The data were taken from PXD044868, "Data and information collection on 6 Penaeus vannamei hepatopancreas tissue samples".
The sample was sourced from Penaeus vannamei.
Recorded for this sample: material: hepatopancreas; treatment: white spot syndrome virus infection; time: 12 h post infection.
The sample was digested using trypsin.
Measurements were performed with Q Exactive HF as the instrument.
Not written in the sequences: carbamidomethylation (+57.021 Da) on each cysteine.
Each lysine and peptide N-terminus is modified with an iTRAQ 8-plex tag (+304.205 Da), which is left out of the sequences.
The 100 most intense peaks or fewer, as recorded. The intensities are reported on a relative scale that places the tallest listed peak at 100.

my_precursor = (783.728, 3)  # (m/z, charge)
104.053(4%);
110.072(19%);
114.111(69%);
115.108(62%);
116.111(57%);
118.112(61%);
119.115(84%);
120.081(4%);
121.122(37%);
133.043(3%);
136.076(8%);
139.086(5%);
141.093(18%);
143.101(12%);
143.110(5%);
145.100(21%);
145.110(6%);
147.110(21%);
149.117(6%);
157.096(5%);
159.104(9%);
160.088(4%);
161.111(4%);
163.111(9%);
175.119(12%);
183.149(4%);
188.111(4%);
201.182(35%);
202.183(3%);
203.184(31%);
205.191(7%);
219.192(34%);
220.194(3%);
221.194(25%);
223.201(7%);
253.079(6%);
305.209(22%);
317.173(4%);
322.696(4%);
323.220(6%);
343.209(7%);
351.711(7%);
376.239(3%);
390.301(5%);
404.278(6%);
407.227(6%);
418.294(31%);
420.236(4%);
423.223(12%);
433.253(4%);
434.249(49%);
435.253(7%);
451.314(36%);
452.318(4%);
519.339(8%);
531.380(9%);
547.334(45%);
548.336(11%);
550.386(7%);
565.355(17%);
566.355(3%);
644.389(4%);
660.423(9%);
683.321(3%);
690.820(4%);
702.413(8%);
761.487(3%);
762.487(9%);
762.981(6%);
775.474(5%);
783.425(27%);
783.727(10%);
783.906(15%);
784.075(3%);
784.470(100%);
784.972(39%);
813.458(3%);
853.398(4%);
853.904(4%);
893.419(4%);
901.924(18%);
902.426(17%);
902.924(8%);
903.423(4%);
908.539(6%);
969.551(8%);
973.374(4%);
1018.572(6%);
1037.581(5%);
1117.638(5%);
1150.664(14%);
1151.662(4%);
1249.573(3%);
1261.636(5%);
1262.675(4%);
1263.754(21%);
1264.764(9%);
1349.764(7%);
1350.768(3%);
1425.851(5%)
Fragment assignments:
imm M 104.053
imm H 110.072
reporter 114.111
reporter 115.108
reporter 116.111
reporter 118.112
reporter 119.115
reporter 121.122
imm C(cam) 133.043
cleaved tag 305.209
y3++ 351.711
y4-NH3++ 407.227
int PPLD 423.223
b1 434.249
b1 13C 435.253
y1 451.314
y1 13C 452.318
a2 519.339
b2 547.334
b2 13C 548.336
y2 565.355
y2 13C 566.355
b3 644.389
y9++ 690.820
y3 702.413
parent+++ 783.727
y4-NH3 813.458
y12++ 853.398
y12++ 13C 853.904
y13-NH3++ 893.419
y13++ 901.924
y13++ 13C 902.426
y13++ 13C2 902.924
y13++ 13C3 903.423
b6 969.551
y8 1249.573
Call: ELPPLDMGSCDQHNK
P(correct): 99%
Formula: C85[13C]14H161N27[15N]2O32S2
Matched intensity: 50%
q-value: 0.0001
Protein match: Uncharacterized protein (C7M84_022160, A0A3R7PF32)
Position in protein: 60-74
Species: Penaeus vannamei
Precursor neutral mass: 2348.162 Da
Cleavage: one end was not made by the enzyme